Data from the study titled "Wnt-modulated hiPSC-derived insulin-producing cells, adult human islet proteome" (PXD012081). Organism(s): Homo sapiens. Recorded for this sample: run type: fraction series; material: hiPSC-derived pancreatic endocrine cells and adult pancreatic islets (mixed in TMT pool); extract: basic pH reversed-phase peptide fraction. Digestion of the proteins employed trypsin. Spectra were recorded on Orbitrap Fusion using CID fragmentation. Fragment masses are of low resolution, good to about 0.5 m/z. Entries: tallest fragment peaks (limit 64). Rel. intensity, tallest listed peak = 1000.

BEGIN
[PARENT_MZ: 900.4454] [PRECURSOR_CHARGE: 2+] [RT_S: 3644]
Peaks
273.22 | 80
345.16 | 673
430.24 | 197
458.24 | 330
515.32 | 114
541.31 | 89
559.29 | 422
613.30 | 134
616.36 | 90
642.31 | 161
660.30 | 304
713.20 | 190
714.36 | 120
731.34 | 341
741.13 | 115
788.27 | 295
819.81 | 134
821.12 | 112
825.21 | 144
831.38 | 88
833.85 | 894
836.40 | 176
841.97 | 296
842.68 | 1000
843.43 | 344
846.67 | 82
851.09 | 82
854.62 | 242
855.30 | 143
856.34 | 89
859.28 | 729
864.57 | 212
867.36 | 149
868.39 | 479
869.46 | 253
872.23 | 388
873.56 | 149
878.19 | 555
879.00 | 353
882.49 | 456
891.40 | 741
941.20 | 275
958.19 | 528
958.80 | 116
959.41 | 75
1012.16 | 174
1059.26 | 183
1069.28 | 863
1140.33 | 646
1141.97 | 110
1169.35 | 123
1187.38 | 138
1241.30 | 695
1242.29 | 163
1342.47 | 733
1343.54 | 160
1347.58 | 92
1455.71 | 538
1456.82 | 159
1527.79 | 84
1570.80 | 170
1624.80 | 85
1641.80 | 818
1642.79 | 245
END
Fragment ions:
* 613.30 = y4
* 741.13 = y5 +Q
* 841.97 = y6 +T
* 941.20 = y7 +V
* 1012.16 = y8 +A
* 1069.28 = y9 +G
* 1140.33 = y10 +A
* 1241.30 = y11 +T
* 1342.47 = y12 +T
* 1455.71 = y13 +L
* 345.16 = b1 +(+229.16)-D
* 458.24 = b2 +L
* 559.29 = b3 +T
* 660.30 = b4 +T
* 731.34 = b5 +A
* 788.27 = b6 +G
* 859.28 = b7 +A
* 958.19 = b8 +V
* 1059.26 = b9 +T
* 1187.38 = b10 +Q
* 1347.58 = b11 +C(+57.02)
* 833.85 = b13++ +YR
* 825.21 = y6-NH3
* 541.31 = b3-H2O
* 642.31 = b4-H2O
* 713.20 = b5-H2O
* 1169.35 = b10-H2O
* 430.24 = a2
* 831.38 = a7
* 891.40 = precursor-H2O++
* 1242.29 = y11 isotope
* 1343.54 = y12 isotope
* 1456.82 = y13 isotope
Suggested sequence: (+229.16)-DLTTAGAVTQC(+57.02)YRD - 99%
Theoretical neutral mass: 1798.8723 Da
Explained intensity: 61%
Bond coverage: 12 of 13
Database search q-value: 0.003
Protein: Large ribosomal subunit protein eL20 (RPL18A, Q02543)
Protein positions: 99-112
Neutral mass: 1798.876 Da
Cleavage: one end was not made by the enzyme
Residues the ladder does not order: Y12-R13